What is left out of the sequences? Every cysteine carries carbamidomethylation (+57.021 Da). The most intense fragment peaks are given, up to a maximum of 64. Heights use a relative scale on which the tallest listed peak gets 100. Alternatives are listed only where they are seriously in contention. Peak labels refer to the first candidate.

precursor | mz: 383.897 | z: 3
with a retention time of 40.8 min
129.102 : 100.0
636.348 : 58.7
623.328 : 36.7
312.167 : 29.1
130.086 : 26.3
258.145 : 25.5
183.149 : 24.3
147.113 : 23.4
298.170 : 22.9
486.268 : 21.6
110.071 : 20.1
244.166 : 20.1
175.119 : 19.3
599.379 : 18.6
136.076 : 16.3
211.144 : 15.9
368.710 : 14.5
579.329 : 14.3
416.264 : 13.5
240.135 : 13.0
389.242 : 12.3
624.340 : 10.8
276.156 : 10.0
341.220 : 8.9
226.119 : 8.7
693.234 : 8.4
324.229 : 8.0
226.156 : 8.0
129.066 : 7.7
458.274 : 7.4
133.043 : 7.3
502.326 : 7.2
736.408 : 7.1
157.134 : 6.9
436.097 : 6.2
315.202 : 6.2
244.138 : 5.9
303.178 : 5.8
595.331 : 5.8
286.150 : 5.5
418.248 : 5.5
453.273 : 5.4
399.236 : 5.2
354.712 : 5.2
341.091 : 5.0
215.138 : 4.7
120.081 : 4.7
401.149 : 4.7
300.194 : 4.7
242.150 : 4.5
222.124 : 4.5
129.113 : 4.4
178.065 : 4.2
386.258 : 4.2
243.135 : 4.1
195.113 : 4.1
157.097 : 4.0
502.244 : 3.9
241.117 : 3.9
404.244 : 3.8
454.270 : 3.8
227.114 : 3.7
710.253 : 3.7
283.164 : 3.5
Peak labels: 147.113 y1 +K, 244.166 y2 +P, 315.202 y3 +A, 244.138 b2 +SR, 486.268 b4 +LE, 623.328 b5 +H, 312.167 b5^2, 736.408 b6 +L, 368.710 b6^2, 418.248 b7^2 +V, 129.102 y1-18, 130.086 y1-17, 226.156 y2-18, 227.114 b2-17, 458.274 a4, 595.331 a5, 399.236 internal-RLE, 110.071 H immonium, 129.113 R immonium
Suggested sequence: SRLEHLVAPK
Confidence: 99%
Mods: none
Chemical formula: C51H88N16O14
Backbone bonds with an ion: 7 of 9
Protein match: CRISPR system endoribonuclease Csm6 (csm6, P71635)
Position in protein: 223-232
Taxon: Mycobacterium tuberculosis
Neutral mass: 1148.669 Da
Residues whose order the peaks leave open: S1-R2, L3-E4

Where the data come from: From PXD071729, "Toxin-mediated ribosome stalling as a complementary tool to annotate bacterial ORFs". This sample is of Mycobacterium tuberculosis H37Rv origin. Enzyme: trypsin. Data acquired on Orbitrap Eclipse.